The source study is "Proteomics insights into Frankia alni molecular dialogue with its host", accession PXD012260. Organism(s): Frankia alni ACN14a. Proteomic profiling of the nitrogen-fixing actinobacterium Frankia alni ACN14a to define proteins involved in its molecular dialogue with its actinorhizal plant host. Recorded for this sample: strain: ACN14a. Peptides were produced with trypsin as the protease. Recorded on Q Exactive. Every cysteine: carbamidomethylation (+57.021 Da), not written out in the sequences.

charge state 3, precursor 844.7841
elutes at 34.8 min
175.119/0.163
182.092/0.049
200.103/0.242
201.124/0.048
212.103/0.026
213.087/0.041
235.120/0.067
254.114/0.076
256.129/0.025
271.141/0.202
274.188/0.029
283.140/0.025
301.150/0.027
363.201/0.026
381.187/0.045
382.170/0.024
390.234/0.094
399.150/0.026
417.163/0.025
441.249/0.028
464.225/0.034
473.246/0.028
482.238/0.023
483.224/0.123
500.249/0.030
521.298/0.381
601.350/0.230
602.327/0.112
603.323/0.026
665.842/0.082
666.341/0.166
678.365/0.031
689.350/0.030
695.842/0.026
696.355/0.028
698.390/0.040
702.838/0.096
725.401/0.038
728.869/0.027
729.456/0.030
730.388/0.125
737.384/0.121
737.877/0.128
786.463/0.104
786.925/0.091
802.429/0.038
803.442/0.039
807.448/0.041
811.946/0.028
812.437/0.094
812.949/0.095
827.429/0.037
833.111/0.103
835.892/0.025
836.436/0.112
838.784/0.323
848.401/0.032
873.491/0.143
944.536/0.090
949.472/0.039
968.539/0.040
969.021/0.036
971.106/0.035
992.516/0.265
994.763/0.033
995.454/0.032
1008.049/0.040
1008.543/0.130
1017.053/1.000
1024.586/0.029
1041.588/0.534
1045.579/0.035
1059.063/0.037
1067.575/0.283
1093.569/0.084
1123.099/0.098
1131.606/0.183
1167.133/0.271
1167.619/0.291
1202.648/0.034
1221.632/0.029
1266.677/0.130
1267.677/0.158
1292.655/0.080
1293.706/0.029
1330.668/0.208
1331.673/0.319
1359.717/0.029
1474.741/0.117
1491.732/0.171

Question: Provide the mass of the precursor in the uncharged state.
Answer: 2531.330 Da, which is the difference m/z − 1.00728 multiplied by 3.

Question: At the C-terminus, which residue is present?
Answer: Arginine, i.e. R.

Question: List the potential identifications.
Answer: QAAQTPPLRELGNDPASGKPMVVR
Assignment confidence: 0.99

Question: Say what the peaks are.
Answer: y1 at 175.119; b2-H2O at 182.092; b2 at 200.103; int. DP at 213.087; b3-NH3 at 254.114; int. PAS at 256.129; b3 at 271.141; y2 at 274.188; int. AQT-H2O at 283.140; int. AQT at 301.150; b4-H2O at 381.187; b4-NH3 at 382.170; int. PASGK at 441.249; b5-H2O at 482.238; b5-NH3 at 483.224; b5 at 500.249; y10^2+ at 521.298; y5 at 601.350; y6 at 729.456; b14-H2O^2+ at 737.384; b14-NH3^2+ at 737.877; y7 at 786.463; b8 at 807.448; p-H2O^3+ at 838.784; y8 at 873.491; y9 at 944.536; y18^2+ at 968.539; y19-H2O^2+ at 1008.049; y19-NH3^2+ at 1008.543; y19^2+ at 1017.053; y10 at 1041.588; y20-NH3^2+ at 1059.063; y20^2+ at 1067.575; y21-NH3^2+ at 1123.099; y21^2+ at 1131.606; y22^2+ at 1167.133; y23^2+ at 1202.648; p^2+ at 1266.677; b13-NH3 at 1359.717; b14-NH3 at 1474.741

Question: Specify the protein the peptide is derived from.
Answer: DNA topoisomerase 1 (topA, Q0RBI4), residues 853 to 876.

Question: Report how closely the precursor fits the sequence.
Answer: Calculation gives m/z 844.7832, hence an error of +1.0 ppm.

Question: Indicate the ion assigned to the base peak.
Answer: m/z 1017.053 is assigned as y19^2+, that is, the last 19 residues (PPLRELGNDPASGKPMVVR), charge 2+.

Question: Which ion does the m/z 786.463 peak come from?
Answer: You are looking at y7 at m/z 786.463, which corresponds to the last 7 residues (GKPMVVR), charge 1+.